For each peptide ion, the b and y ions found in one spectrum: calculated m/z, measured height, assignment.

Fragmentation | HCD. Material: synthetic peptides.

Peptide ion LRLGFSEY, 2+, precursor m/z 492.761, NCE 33
182.0812	100	y1
270.1924	10	b2
311.1237	2	y2
337.7029	2	b6 2+
383.2765	4	b3
440.2980	7	b4
587.3664	30	b5
674.3984	40	b6
803.4410	89	b7
871.4308	2	y7

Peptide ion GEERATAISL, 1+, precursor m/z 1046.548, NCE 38
132.1019	2	y1
187.0713	48	b2
219.1339	17	y2
316.1139	31	b3
472.2150	93	b4
543.2521	12	b5
644.2998	14	b6
715.3369	29	b7
731.4410	48	y7
828.4210	21	b8
860.4836	100	y8
915.4531	29	b9

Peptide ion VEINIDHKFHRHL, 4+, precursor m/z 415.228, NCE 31
132.1019	9	y1
229.1183	23	b2
269.1608	13	y2
281.6641	3	y4 2+
325.5192	7	y7 3+
342.2024	1	b3
355.1983	4	y5 2+
401.5562	2	y9 3+
419.2458	9	y6 2+
425.2619	15	y3
439.5705	6	y10 3+
456.2453	3	b4
477.2652	6	y11 3+
487.7752	63	y7 2+
545.2887	53	y8 2+
562.3209	21	y4
601.8307	30	y9 2+
658.8522	100	y10 2+
709.3893	29	y5
715.3942	8	y11 2+
837.4842	11	y6
974.5432	2	y7
1089.5701	3	y8